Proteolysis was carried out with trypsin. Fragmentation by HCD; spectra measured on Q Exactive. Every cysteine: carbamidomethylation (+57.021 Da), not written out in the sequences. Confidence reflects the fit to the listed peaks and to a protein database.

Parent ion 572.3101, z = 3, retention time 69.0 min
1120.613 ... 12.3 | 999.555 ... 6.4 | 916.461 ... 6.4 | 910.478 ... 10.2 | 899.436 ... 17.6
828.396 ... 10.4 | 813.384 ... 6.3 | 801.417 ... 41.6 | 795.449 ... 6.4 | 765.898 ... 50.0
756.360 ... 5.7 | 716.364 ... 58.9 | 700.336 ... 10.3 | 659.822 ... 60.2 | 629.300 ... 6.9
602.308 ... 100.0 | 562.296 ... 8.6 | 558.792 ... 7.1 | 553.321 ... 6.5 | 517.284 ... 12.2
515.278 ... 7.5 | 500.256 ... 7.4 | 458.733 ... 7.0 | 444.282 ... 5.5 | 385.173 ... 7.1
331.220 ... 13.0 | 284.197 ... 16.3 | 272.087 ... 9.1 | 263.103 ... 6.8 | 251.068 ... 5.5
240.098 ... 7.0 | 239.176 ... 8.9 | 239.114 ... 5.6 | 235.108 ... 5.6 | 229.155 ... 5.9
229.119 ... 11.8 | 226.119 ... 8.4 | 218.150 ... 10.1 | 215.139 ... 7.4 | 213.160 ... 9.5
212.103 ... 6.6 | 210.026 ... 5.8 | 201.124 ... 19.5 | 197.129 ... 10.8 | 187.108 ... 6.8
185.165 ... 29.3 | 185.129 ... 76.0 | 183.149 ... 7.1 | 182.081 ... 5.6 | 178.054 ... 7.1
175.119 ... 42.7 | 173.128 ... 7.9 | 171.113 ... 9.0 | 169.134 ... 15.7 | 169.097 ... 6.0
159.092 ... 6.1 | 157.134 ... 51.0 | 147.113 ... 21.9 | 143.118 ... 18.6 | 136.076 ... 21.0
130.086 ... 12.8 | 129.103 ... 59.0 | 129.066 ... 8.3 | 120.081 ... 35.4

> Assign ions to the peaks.
175.119 y1 +R
331.220 y2 +R
517.284 y4 +GE
916.461 y8
458.733 y8^2+
515.278 y9^2+ +L
558.792 y10^2+ +S
602.308 y11^2+ +S
659.822 y12^2+ +D
716.364 y13^2+ +L
765.898 y14^2+ +V
801.417 y15^2+ +A
185.129 b2 +IA
284.197 b3 +V
500.256 y4-NH3
629.300 y5-NH3
700.336 y6-NH3
828.396 y7-NH3
899.436 y8-NH3
157.134 a2
143.118 internal AV-CO
171.113 internal AV
173.128 internal SL-CO
185.165 internal VL-CO
201.124 internal SL
213.160 internal VL
229.119 internal LD

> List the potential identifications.
IAVLDSSLAQAEGERR
Probability: 99%
Other possibilities: n/a

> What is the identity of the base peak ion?
Identity of m/z 602.308: y11^2+ - the last 11 residues (SSLAQAEGERR), charge 2+.

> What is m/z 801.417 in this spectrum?
Peak at m/z 801.417, assigned y15^2+: the last 15 residues (AVLDSSLAQAEGERR), charge 2+.